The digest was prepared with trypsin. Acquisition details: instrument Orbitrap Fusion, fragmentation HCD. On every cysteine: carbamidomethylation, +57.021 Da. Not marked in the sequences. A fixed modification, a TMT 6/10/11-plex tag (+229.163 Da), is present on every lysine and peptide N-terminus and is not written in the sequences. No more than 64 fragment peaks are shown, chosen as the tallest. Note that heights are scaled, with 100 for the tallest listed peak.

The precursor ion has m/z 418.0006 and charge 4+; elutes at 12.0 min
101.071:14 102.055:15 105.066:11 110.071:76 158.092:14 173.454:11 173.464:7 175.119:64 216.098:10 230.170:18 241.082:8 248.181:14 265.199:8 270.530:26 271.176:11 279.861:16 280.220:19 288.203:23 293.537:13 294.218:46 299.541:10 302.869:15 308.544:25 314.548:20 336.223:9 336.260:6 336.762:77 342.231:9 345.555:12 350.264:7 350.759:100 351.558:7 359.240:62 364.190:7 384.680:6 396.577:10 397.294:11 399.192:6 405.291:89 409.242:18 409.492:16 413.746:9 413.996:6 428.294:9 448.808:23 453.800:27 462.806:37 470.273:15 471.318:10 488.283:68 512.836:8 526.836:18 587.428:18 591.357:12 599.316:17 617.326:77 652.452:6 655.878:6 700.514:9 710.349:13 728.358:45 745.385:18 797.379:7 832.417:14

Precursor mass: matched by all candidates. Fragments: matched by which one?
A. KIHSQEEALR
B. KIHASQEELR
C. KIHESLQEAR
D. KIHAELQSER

Choice A, KIHSQEEALR.

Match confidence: high
Peak labels: {"immonium Q": 101.071, "immonium E": 102.055, "immonium H": 110.071, "y_1-NH3": 158.092, "y_1": 175.119, "internal SQ": 216.098, "whole tag": 230.170, "y_2-NH3": 271.176, "b_3 3+": 279.861, "y_2": 288.203, "b_1 2+": 294.218, "b_2 2+": 350.759, "b_5 3+": 351.558, "y_3": 359.240, "y_6-H2O 2+": 364.190, "parent-NH3 4+": 413.746, "parent-NH3 4+ M+1": 413.996, "b_4-H2O 2+": 453.800, "b_4 2+": 462.806, "y_4-H2O": 470.273, "y_4": 488.283, "b_5 2+": 526.836, "b_1": 587.428, "b_6 2+": 591.357, "y_5-H2O": 599.316, "y_5": 617.326, "b_7 2+": 655.878, "b_2": 700.514, "y_6-NH3": 728.358, "y_6": 745.385, "y_7": 832.417}